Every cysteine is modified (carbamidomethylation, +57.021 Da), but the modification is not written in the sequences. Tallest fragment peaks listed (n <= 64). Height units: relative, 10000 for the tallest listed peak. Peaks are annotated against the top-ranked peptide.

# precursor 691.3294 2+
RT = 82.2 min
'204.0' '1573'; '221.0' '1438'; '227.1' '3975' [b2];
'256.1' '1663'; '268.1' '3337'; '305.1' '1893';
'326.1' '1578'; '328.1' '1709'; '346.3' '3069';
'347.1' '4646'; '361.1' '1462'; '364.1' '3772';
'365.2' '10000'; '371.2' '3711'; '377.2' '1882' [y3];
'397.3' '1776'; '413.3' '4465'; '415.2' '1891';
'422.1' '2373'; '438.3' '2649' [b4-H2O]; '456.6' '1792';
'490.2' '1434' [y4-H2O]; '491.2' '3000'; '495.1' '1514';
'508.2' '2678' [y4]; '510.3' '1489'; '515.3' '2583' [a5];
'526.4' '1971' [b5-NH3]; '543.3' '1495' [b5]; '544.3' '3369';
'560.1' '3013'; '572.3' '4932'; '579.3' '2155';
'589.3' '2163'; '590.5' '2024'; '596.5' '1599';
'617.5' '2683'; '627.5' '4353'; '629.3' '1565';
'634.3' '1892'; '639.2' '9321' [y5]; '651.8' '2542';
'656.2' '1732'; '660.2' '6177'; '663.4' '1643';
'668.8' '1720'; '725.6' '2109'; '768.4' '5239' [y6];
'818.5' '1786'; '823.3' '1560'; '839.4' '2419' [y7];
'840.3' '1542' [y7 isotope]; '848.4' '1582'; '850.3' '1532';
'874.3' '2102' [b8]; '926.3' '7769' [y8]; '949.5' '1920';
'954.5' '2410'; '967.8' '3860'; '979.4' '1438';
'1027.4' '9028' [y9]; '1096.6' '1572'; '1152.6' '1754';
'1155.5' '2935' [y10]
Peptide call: ILQTSAEMMSDR
Certainty: very high, 99%
Close rivals: none close
Monoisotopic mass: 1380.6377 Da | Cleavages seen: 8 of 11 | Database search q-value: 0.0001 | Order not shown by the fragments: S10-R12

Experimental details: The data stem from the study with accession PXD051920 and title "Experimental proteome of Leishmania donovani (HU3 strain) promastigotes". The material is from Leishmania donovani. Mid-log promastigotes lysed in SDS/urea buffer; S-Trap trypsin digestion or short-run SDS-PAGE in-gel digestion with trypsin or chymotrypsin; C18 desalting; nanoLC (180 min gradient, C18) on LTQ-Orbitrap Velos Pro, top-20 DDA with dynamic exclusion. Sample conditions: strain: HU3; material: promastigote cells; time: mid-logarithmic growth phase; medium: RPMI with 10% fetal bovine serum and hemin. Proteins were subjected to digestion with trypsin. Run on LTQ Orbitrap Velos. Fragment masses are of low resolution, good to about 0.5 m/z.